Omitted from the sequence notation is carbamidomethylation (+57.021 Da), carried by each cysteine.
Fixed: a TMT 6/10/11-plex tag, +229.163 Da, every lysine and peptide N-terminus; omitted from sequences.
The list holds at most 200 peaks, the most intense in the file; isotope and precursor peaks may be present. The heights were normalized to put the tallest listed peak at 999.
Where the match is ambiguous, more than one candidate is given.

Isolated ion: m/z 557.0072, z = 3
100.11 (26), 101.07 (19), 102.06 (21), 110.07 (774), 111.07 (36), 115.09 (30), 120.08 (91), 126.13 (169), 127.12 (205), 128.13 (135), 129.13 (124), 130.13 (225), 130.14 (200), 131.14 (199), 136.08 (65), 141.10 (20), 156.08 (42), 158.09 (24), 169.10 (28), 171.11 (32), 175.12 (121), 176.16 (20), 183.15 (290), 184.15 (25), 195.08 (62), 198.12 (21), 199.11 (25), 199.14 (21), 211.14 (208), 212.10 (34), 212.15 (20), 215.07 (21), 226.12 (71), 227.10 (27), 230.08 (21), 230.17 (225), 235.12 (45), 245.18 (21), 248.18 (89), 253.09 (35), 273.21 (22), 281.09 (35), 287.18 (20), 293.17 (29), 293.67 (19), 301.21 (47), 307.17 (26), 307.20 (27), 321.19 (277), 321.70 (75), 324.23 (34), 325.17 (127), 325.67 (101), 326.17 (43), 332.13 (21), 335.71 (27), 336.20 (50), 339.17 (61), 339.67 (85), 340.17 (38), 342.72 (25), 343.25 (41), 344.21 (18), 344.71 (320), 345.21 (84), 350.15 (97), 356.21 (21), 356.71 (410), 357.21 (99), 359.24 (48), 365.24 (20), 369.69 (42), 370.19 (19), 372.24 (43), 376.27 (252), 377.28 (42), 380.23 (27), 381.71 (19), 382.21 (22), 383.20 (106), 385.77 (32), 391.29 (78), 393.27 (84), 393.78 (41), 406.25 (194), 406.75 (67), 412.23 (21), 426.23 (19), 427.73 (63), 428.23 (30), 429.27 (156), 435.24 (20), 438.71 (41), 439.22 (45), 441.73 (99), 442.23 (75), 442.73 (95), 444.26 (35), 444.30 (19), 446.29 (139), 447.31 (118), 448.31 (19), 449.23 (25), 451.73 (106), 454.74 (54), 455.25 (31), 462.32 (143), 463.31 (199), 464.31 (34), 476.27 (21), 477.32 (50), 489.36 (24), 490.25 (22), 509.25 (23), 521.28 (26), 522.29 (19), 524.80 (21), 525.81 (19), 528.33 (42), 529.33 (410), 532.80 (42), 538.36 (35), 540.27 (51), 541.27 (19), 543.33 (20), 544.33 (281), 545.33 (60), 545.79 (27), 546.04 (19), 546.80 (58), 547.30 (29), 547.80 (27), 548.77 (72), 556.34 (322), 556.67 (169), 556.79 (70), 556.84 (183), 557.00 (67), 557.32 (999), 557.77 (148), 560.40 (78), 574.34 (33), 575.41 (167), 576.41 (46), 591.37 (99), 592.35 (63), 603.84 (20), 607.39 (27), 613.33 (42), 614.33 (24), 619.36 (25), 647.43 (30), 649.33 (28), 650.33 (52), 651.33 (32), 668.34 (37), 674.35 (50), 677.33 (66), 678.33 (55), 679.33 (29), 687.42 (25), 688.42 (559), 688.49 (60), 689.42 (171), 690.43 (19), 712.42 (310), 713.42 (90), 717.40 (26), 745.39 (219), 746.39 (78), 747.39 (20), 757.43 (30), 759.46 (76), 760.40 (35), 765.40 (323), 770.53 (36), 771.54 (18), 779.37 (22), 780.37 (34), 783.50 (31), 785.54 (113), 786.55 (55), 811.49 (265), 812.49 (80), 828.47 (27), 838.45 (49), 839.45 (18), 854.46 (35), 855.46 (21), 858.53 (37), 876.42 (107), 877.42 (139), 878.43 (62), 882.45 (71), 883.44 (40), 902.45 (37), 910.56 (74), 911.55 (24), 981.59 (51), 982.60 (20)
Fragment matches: y1 (376.27), y2 (463.31), y3 (591.37), y4 (688.42), y4²⁺ (344.71), y5 (759.46), y5²⁺ (380.23), y6 (858.53), b1 (343.25), b3 (544.33), b5 (712.42), b6 (811.49), b7 (910.56), b8 (981.59), y3-NH3 (574.34), y3-H2O²⁺ (287.18), y4-H2O²⁺ (335.71), y4-NH3²⁺ (336.20), a6 (783.50), imm(Q) (101.07), tag ion (230.17), reporter ion (126.13), reporter ion (127.12), reporter ion (128.13), reporter ion (129.13), reporter ion (130.13), reporter ion (130.14), reporter ion (131.14), y4²⁺ iso1 (345.21), y1 iso1 (377.28), y2 iso1 (464.31), b3 iso1 (545.33), y4 iso1 (689.42), y4 iso2 (690.43), b5 iso1 (713.42), b6 iso1 (812.49), b7 iso1 (911.55), b8 iso1 (982.60)
Candidates, best first: {"LSNPAVVAPQSK": "near certain"}
Modifications: only the fixed ones
Share of listed intensity explained: 29%
Cleavages seen: 9 of 11
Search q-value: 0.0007
Peptide ends: one end was not made by the enzyme
Stretches of unproven order: S2-N3, P4-A5

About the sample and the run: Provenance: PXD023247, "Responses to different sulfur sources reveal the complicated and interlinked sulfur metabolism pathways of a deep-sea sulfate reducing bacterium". Sample from Oceanidesulfovibrio marinus. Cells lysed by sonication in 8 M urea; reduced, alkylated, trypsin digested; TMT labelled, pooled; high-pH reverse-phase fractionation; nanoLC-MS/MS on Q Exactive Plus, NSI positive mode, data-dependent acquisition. Experimental condition: run type: fraction series; strain: CS1; material: cells. Proteins were digested with trypsin. MS instrument: Q Exactive Plus | fragmentation: HCD.